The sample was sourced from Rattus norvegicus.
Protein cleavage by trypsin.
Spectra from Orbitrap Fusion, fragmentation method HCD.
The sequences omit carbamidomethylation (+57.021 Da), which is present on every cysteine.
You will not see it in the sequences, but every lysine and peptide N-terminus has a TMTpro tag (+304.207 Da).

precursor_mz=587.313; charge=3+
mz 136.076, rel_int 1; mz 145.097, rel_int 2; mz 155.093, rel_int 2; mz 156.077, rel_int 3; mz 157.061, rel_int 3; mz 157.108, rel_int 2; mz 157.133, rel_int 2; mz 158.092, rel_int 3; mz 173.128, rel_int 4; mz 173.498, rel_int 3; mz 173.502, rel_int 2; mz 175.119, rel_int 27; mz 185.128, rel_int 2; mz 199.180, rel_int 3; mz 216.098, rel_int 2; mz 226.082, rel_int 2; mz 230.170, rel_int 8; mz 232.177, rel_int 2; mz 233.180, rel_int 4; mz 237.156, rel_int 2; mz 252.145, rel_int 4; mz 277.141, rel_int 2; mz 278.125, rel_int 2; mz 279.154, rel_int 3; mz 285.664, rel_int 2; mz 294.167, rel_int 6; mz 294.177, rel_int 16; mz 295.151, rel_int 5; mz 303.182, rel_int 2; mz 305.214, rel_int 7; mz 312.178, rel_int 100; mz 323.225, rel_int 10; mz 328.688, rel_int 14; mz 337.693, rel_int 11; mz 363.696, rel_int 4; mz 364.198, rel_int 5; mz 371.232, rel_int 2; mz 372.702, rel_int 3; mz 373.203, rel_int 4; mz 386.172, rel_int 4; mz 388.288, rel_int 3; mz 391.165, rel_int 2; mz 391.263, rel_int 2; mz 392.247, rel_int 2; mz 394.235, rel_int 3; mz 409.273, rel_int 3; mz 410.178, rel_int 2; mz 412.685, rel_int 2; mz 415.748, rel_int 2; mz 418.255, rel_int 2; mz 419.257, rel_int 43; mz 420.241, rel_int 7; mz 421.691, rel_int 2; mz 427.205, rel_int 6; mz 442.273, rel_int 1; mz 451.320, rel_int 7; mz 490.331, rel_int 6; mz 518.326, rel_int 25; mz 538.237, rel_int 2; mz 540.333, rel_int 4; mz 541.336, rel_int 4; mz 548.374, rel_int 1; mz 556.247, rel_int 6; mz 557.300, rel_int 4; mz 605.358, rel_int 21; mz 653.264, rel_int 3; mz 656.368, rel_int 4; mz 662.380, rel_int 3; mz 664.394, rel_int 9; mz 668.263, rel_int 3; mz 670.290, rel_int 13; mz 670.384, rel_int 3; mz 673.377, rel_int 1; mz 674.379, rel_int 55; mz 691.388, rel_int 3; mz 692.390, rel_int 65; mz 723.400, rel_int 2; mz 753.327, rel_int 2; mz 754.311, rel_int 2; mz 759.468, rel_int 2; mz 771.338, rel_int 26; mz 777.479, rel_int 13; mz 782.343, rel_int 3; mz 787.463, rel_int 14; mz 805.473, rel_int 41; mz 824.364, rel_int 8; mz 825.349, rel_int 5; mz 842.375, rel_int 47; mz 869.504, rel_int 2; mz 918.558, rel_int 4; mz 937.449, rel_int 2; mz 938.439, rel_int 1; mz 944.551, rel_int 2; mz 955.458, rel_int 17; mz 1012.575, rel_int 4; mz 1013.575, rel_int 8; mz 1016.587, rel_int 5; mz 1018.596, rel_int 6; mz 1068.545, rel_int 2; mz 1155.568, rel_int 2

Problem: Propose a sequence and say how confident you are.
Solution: NVSSLIATNEDHR
How sure: 99%

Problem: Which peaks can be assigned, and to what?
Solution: y1-H2O at 157.108; int(IA-CO) at 157.133; y1-NH3 at 158.092; y1 at 175.119; int(IA) at 185.128; int(TN) at 216.098; y2-H2O at 294.167; y2-NH3 at 295.151; whole tag at 305.214; y2 at 312.178; y6^2 at 386.172; a1 at 391.263; y3-NH3 at 410.178; y7-H2O^2 at 412.685; b1 at 419.257; y7^2 at 421.691; y3 at 427.205; a2 at 490.331; b2 at 518.326; y4-H2O at 538.237; y4 at 556.247; b3 at 605.358; y5-NH3 at 653.264; a4 at 664.394; y5 at 670.290; b4-H2O at 674.379; b4 at 692.390; y6-H2O at 753.327; y6-NH3 at 754.311; y6 at 771.338; a5 at 777.479; b5-H2O at 787.463; b5 at 805.473; y7-H2O at 824.364; y7-NH3 at 825.349; y7 at 842.375; b6 at 918.558; y8-H2O at 937.449; y8-NH3 at 938.439; y8 at 955.458; y9 at 1068.545; y10 at 1155.568

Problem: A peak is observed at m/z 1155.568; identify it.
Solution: The ion y10 gives the peak at m/z 1155.568; it corresponds to the last 10 residues (SLIATNEDHR), charge 1+.

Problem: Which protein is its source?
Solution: Adenomatous polyposis coli protein (Apc, P70478), residues 639 to 651.